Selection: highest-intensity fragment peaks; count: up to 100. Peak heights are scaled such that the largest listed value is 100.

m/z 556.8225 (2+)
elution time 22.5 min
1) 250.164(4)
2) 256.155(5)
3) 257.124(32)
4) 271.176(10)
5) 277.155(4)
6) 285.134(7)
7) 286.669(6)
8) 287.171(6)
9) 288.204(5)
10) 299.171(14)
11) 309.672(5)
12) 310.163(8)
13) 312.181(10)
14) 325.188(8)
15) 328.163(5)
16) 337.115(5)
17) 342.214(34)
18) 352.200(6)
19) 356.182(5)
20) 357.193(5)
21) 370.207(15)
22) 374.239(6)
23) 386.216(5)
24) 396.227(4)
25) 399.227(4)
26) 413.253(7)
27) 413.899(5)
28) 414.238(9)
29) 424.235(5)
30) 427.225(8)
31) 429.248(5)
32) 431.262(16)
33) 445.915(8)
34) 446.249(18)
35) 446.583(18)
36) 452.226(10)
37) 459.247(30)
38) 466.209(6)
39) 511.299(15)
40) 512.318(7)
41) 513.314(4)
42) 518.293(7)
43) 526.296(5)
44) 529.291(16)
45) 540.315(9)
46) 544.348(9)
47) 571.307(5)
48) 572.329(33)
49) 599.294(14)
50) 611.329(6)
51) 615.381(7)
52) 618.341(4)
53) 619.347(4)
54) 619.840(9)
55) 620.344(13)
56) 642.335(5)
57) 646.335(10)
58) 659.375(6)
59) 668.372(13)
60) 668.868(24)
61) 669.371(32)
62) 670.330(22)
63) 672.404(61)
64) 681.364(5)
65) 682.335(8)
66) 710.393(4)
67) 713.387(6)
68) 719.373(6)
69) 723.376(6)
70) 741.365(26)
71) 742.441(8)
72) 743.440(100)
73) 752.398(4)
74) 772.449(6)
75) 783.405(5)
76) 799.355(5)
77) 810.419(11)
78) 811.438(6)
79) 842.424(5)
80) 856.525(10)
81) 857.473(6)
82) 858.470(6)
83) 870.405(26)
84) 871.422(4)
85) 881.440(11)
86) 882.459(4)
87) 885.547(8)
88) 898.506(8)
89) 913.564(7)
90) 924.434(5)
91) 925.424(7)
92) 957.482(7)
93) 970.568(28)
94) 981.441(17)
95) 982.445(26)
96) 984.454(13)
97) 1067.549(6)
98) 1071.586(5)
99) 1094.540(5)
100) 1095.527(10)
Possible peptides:
1. AAGGLAGALGGIGK [tentative]
2. AAGGIAGALGGIGK [tentative]
Precursor neutral mass: 1111.630 Da
Labelled peaks, taking the likeliest candidate:
m/z 374.24: y4
m/z 431.26: y5
m/z 544.35: y6
m/z 615.38: y7
m/z 672.40: y8
m/z 743.44: y9
m/z 856.53: y10
m/z 970.57: y12
m/z 257.12: b4
m/z 370.21: b5
m/z 414.24: y5-17
m/z 352.20: b5-18
m/z 342.21: a5
m/z 299.17: AGGL internal
Probably co-isolated: TQRPYYDGIIFHR [z=3] - b3 386.22, y3 459.25, y4 572.33, b5 646.34, y6 742.44, b8 981.44

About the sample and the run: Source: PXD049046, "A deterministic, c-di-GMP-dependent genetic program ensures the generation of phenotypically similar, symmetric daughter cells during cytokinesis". The biological material was derived from Myxococcus xanthus. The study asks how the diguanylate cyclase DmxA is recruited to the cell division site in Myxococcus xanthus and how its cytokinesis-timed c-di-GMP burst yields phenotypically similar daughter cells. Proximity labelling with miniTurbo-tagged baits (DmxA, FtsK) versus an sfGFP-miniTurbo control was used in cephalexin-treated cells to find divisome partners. Cells with biotin 100 µM and cephalexin 35 µg/ml for 4 h; RIPA lysis, streptavidin bead enrichment, on-bead trypsin digest, C18 desalting; nanoLC C18 40 min gradient, Orbitrap Exploris 480, data-dependent acquisition. Conditions of this sample: material: cells; treatment: biotin 100 µM and cephalexin 35 µg/ml; time: 4 h; medium: 1% CTT liquid medium; extract: streptavidin enrichment of biotinylated proteins, on-bead tryptic digest. The digest was prepared with trypsin. The mass spectrometer used was Orbitrap Exploris 480, with HCD as the fragmentation method.